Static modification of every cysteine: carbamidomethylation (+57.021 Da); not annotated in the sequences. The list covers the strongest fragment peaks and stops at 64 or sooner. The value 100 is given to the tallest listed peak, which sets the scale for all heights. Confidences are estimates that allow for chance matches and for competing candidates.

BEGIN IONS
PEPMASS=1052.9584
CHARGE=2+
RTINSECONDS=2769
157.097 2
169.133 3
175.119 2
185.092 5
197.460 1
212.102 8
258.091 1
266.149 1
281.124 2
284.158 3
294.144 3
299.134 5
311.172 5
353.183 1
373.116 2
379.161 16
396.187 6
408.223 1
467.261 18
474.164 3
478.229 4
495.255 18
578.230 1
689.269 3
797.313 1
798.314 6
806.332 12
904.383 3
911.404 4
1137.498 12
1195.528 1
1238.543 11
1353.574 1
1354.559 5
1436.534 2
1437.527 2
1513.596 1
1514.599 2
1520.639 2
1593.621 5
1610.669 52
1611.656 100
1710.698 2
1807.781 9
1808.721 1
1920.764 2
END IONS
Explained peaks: 175.119 y1, 578.230 y4, 798.314 y6, 911.404 y7, 1137.498 y9, 1238.543 y10, 1353.574 y11, 1513.596 y12, 1610.669 y13, 185.092 b2, 299.134 b3, 396.187 b4, 495.255 b5, 1593.621 y13-NH3, 797.313 y13-NH3^2+, 281.124 b3-H2O, 379.161 b4-NH3, 478.229 b5-NH3, 157.097 a2, 467.261 a5, 212.102 int. PN, 258.091 int. PC, 311.172 int. NPV, 373.116 int. PCD, 408.223 int. PNPV, 474.164 int. PCDT, 1514.599 y12 13C
Sequence: SPNPVPCDTPELGYQCDR (confident)
Theoretical neutral mass: 2103.8990 Da | Precursor mass error: +1.5 ppm | Matched intensity: 55% | Bonds covered: 12 of 17 | Protein's organism: Sordaria macrospora | Precursor neutral mass: 2103.902 Da

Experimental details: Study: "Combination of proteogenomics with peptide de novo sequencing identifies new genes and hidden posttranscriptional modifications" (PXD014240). Sample origin: Sordaria macrospora. Recorded for this sample: strain: R19027 (wild type); genotype: wild type; genome: PRJNA391581; material: mycelium; time: 7 days; medium: BMM liquid medium; method: trypsin digestion, pH 8. The peptides come from proteins digested with trypsin.